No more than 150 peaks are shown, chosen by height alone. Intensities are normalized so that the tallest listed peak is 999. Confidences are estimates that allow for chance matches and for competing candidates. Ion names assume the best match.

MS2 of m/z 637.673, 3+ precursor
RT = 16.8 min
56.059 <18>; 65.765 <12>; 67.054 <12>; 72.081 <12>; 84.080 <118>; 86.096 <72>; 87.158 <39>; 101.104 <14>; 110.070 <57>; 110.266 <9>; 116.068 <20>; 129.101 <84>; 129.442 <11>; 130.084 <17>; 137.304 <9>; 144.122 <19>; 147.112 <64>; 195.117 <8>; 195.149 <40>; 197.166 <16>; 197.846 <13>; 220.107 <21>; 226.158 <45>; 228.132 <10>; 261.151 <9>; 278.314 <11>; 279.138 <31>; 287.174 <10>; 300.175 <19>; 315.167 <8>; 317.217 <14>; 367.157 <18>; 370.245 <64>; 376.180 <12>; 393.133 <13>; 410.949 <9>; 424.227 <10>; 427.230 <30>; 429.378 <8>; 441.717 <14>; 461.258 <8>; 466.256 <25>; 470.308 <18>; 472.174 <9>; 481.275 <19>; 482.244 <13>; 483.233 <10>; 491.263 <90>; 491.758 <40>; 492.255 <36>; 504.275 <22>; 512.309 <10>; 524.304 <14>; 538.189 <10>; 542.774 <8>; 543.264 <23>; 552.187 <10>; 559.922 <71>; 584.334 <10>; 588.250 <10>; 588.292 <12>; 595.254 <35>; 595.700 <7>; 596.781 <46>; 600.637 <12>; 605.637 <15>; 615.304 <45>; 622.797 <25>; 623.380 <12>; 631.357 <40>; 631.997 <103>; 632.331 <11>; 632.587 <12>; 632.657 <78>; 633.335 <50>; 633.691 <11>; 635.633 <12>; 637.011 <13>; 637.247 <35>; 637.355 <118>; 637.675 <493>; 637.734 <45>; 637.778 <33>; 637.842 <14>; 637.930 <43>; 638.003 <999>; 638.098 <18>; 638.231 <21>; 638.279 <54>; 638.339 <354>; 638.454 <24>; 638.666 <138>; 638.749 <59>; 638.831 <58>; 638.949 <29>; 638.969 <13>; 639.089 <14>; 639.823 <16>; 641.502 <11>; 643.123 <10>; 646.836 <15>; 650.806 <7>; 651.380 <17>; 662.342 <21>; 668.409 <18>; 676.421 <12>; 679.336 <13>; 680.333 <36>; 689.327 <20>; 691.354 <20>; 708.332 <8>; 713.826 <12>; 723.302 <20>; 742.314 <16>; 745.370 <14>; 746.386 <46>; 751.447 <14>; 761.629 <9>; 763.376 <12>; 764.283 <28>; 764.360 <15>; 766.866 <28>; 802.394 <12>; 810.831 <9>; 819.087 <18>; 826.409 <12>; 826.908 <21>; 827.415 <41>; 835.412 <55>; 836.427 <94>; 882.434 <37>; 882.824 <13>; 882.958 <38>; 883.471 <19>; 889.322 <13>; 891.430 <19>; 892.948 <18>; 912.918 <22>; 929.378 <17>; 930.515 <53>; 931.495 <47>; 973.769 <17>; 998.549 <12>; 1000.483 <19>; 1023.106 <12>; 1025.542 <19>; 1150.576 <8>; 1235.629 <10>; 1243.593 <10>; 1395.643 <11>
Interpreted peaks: {"147.11": "y1", "317.22": "y3", "745.37": "y7", "882.43": "y8", "441.72": "y8^2", "491.26": "y9^2", "1243.59": "y11", "835.41": "y15^2", "370.25": "b3", "668.41": "b6", "930.52": "b8", "826.41": "b15^2", "882.96": "b16^2", "129.10": "y1-H2O", "130.08": "y1-NH3", "482.24": "y9-H2O^2", "826.91": "y15-NH3^2", "481.28": "b4-NH3", "651.38": "b6-NH3", "632.00": "parent-NH3^3", "637.68": "parent^3", "427.23": "IQQG internal", "72.08": "V immonium", "84.08": "K-NH3 immonium", "86.10": "L/I immonium", "110.07": "H immonium", "632.33": "parent-NH3^3 isotope", "827.42": "y15-NH3^2 isotope"}
Best candidate: KIQQGLFDVHNEANGIK, probability 99%
Modified residues: none | Formula: C84H135N25O26 | Intensity explained: 28% | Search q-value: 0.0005 | Source protein: RAB2B, member RAS onco family (RAB2B, F7AWD2) | Position in protein: 170-186 | Precursor neutral mass: 1909.997 Da | Residues the ladder does not order: K1-I2, Q4-L6, F7-D8, N11-N14

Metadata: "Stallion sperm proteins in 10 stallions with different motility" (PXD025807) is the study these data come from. Organism: Equus caballus. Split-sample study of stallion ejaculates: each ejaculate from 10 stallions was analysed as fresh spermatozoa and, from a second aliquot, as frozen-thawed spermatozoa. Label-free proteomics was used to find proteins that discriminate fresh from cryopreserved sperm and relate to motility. Protease for the digest: trypsin. Precursor fragmentation: CID.